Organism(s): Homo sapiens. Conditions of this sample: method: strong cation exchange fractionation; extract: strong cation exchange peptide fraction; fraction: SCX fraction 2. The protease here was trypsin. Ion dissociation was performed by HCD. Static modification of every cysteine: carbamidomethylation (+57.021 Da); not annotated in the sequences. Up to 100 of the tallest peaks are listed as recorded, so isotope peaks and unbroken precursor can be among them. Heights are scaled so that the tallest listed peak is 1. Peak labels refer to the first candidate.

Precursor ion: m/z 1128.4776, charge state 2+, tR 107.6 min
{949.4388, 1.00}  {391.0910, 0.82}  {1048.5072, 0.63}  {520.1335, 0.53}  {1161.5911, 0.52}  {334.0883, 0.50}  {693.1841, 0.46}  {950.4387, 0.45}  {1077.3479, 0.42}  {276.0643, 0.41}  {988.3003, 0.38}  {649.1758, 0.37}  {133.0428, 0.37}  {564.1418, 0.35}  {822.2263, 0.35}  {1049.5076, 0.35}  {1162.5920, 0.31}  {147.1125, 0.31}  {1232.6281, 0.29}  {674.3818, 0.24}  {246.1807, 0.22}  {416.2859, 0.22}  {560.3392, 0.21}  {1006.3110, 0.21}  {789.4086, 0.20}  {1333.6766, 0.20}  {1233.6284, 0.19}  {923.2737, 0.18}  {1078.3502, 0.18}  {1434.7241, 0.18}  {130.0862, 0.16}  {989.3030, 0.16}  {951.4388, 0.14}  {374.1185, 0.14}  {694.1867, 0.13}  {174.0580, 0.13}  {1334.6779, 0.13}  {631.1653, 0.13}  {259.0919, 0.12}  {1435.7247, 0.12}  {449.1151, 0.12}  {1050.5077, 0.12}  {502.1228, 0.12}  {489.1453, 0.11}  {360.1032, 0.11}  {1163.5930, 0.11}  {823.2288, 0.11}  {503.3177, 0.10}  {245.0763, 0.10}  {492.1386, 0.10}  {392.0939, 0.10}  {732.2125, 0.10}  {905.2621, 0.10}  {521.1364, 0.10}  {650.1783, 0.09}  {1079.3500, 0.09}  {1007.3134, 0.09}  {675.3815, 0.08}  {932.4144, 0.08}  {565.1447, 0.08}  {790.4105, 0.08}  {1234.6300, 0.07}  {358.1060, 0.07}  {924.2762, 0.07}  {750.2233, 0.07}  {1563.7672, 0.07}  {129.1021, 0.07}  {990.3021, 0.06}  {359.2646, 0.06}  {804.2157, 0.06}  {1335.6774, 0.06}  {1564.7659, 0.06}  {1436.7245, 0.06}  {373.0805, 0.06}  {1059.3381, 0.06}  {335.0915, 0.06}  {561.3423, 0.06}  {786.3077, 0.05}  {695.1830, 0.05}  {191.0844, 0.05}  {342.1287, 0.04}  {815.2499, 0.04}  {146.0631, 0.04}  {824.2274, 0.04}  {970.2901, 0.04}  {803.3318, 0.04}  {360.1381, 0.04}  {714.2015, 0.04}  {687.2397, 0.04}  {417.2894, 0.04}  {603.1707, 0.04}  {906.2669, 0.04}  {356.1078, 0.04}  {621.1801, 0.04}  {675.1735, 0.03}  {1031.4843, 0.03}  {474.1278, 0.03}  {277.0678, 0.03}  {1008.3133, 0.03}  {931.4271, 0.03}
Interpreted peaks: 147.1125 y1, 246.1807 y2, 359.2646 y3, 416.2859 y4, 503.3177 y5, 560.3392 y6, 674.3818 y7, 789.4086 y8, 949.4388 y9, 1048.5072 y10, 1161.5911 y11, 1232.6281 y12, 1333.6766 y13, 1434.7241 y14, 1563.7672 y15, 174.0580 b1, 334.0883 b2, 449.1151 b3, 564.1418 b4, 693.1841 b5, 822.2263 b6, 923.2737 b7, 129.1021 y1-H2O, 130.0862 y1-NH3, 931.4271 y9-H2O, 932.4144 y9-NH3, 1031.4843 y10-NH3, 675.1735 b5-H2O, 804.2157 b6-H2O, 905.2621 b7-H2O, 1006.3110 b8-H2O, 1077.3479 b9-H2O, 146.0631 a1, 245.0763 internal-DE, 259.0919 internal-EE, 276.0643 internal-CD, 342.1287 internal-EET-H2O, 356.1078 internal-DEE-H2O, 360.1032 internal-DDE, 360.1381 internal-EET, 374.1185 internal-DEE, 391.0910 internal-CDD, 489.1453 internal-DDEE, 520.1335 internal-CDDE, 133.0428 Imm-C(cam), 277.0678 internal-CD M+1, 335.0915 b2 M+1, 392.0939 internal-CDD M+1, 417.2894 y4 M+1, 521.1364 internal-CDDE M+1, 561.3423 y6 M+1, 565.1447 b4 M+1, 675.3815 y7 M+1, 694.1867 b5 M+1, 790.4105 y8 M+1, 823.2288 b6 M+1, 824.2274 b6 M+2, 906.2669 b7-H2O M+1, 924.2762 b7 M+1, 950.4387 y9 M+1, 951.4388 y9 M+2, 1007.3134 b8-H2O M+1, 1008.3133 b8-H2O M+2, 1049.5076 y10 M+1, 1050.5077 y10 M+2, 1078.3502 b9-H2O M+1, 1079.3500 b9-H2O M+2, 1162.5920 y11 M+1, 1163.5930 y11 M+2, 1233.6284 y12 M+1, 1234.6300 y12 M+2, 1334.6779 y13 M+1, 1335.6774 y13 M+2, 1435.7247 y14 M+1, 1436.7245 y14 M+2, 1564.7659 y15 M+1
Putative peptide: [Acetyl]-MCDDEETTALVCDNGSGLVK
Confidence in the match: almost certain, 99%
Next best: none close
Calculated monoisotopic mass: 2254.9392 Da
Precursor mass error: +0.6 ppm
Protein match: Actin, alpha cardiac muscle 1 (ACTC1, P68032)
Position in protein: 1-20
Taxon: Homo sapiens
Precursor neutral mass: 2254.941 Da
Order not shown by the fragments: none